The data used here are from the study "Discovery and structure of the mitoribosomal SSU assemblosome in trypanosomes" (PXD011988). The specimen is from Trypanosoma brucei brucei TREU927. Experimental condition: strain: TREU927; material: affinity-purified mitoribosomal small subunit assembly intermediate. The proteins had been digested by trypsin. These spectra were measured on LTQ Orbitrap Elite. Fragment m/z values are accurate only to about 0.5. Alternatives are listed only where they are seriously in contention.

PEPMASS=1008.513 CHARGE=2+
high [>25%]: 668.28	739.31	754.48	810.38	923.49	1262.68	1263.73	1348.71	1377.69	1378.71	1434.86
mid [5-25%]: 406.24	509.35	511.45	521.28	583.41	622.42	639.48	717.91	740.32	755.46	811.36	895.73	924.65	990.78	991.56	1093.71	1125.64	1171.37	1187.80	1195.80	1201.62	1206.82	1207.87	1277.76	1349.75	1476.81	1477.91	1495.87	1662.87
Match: LLQGGAVDPELLAAFN(deam)C(cam)AR
Confidence: confident, 98%
Molecular formula: C88H142N24O28S | Share of listed intensity explained: 78% | Bonds covered: 11 of 18 | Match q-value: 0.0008 | Source protein: LysM domain-containing protein (Tb05.45E22.300, Q57Z45) | Protein positions: 286-304 | Protein's organism: Trypanosoma brucei | Residues whose order the peaks leave open: Q3-A6, E10-L11, C17-R19
Marked peaks: 1262.68 is y11, 1377.69 is y12, 739.31 is y6, 1263.73 is y11 M+1, 754.48 is b8, 810.38 is y7, 1378.71 is y12 M+1, 923.49 is y8, 1348.71 is b14, 668.28 is y5, 521.28 is y4, 1476.81 is y13, 583.41 is y10++, 1277.76 is b13, 406.24 is y3, 1477.91 is y13 M+1, 1093.71 is b11, 811.36 is y7 M+1, 639.48 is b7, 895.73 is y17++, 1495.87 is b15, 740.32 is y6 M+1, 924.65 is y8 M+1, 755.46 is b8 M+1, 1206.82 is b12, 1349.75 is b14 M+1, 622.42 is b7-NH3